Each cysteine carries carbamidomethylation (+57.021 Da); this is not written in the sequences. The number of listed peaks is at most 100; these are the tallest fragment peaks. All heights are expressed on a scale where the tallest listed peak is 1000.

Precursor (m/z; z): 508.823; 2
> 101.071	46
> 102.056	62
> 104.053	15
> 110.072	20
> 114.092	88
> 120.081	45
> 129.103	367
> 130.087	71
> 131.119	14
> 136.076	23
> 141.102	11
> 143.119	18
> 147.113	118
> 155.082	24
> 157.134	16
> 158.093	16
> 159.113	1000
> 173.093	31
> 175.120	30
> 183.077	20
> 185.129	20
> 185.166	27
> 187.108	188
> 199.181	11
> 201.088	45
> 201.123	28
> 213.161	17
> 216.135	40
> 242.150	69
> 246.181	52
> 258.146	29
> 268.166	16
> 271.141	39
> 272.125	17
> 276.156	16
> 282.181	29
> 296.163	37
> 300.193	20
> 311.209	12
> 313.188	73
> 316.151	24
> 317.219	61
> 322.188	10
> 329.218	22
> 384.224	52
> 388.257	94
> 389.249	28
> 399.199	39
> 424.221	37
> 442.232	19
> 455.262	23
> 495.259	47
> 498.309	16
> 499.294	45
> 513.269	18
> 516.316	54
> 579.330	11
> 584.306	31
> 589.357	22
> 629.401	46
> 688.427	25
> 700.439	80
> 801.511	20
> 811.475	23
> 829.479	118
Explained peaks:
147.113	y1
276.156	y2
589.357	y5
688.427	y6
801.511	y7
216.135	b2
329.218	b3
129.103	y1-H2O
130.087	y1-NH3
258.146	y2-H2O
311.209	b3-H2O
102.056	imm. E
Peptide matches:
1) SKIVSLIEK, probability 90%
Modified residues: none | Calculated mass: 1015.6277 Da | Share of listed intensity explained: 21% | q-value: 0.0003 | Measured neutral mass: 1015.631 Da
Probable second peptide in the scan: SVEALQAAVK/2 at m/z 508.29, with b2 187.108, y2 246.181, b3 316.151, y3 317.219, y4 388.257, y5 516.316, y6 629.401, y7 700.439, y8 829.479

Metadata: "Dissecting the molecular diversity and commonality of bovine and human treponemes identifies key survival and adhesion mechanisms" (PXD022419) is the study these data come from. The sample: material: cell pellet. Peptides were generated by digestion with trypsin. Analysis was carried out on Q Exactive.